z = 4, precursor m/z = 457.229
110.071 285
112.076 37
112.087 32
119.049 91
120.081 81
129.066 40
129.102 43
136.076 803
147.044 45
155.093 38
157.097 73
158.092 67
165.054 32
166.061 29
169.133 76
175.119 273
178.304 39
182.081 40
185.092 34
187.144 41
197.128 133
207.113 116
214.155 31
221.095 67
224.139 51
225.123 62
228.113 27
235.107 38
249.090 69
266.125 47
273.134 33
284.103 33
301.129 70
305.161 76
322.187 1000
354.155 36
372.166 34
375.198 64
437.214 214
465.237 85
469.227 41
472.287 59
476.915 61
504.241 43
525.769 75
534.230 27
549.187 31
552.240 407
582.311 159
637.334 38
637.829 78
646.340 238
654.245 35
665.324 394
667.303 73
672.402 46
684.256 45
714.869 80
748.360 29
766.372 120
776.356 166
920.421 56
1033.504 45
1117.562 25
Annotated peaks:
136.076	imm(Y)
110.071	imm(H)
175.119	y1
646.340	y10++
582.311	y9++
207.113	a2
714.869	y11++
637.829	y10-NH3++
525.769	y8++
667.303	y5
158.092	y1-NH3
375.198	y3
476.915	y11+++
920.421	y7-NH3
1033.504	y8-NH3
504.241	y4
469.227	y7++
637.334	y10-H2O++
235.107	b2
372.166	AYH internal
112.087	imm(R-NH3)
Peptide call: YAYHQLLNRYEAER [confident]
PTMs: none
Calculated monoisotopic mass: 1824.8907 Da
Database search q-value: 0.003
Cleavage: one end was not made by the enzyme
Stretches of unproven order: Y1-A2, N8-R9, A12-E13

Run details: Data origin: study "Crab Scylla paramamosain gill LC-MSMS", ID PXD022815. Sample source (organism): Scylla paramamosain. The peptides come from proteins digested with trypsin. Acquisition: HCD on Orbitrap Fusion Lumos.